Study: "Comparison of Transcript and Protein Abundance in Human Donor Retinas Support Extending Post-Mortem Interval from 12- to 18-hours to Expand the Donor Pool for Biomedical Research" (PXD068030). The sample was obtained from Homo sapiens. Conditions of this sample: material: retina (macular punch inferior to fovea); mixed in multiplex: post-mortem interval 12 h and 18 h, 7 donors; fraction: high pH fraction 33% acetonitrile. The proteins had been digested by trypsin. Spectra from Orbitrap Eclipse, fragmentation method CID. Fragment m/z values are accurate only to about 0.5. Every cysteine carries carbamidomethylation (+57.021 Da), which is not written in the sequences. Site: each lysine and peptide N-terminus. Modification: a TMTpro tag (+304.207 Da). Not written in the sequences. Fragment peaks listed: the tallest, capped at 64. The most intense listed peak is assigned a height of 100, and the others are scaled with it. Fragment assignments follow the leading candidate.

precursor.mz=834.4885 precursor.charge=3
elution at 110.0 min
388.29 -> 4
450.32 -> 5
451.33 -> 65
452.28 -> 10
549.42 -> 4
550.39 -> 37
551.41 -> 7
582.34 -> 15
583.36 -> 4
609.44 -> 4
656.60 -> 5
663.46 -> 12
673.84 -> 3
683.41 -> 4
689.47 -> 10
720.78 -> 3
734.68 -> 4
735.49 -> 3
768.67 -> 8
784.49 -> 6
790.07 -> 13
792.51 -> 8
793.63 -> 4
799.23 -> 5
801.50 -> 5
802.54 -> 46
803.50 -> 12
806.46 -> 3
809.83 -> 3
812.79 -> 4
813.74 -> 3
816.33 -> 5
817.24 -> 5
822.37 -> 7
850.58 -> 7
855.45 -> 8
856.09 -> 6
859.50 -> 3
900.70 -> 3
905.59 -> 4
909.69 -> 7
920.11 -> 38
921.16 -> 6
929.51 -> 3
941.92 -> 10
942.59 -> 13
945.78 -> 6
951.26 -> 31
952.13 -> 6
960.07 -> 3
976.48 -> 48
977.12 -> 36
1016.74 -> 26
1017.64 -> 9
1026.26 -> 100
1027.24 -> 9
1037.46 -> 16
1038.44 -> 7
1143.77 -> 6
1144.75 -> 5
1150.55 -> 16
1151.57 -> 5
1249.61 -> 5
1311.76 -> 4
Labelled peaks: 451.33: y(1) +K; 550.39: y(2) +V; 663.46: y(3) +L; 792.51: y(4) +E; 905.59: y(5) +L; 850.58: y(12)++; 689.47: b(4); 802.54: b(5) +L; 609.44: b(9)++; 673.84: b(10)++ +E; 855.45: b(13)++ +SYL; 920.11: b(14)++ +E; 976.48: b(15)++ +L; 1026.26: b(16)++ +V; 784.49: b(5)-H2O; 790.07: b(12)-H2O++; 452.28: y(1) iso1; 551.41: y(2) iso1; 793.63: y(4) iso1; 803.50: b(5) iso1
Sequence: SALLLPGNFESYLELVK
Certainty: high, 99%
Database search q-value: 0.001
Source protein: Succinate dehydrogenase cytochrome b560 subunit, mitochondrial (SDHC, Q99643)
Location: 88-104
Taxon: Homo sapiens
Residues whose order the peaks leave open: S1-L4, P6-F9, S11-Y12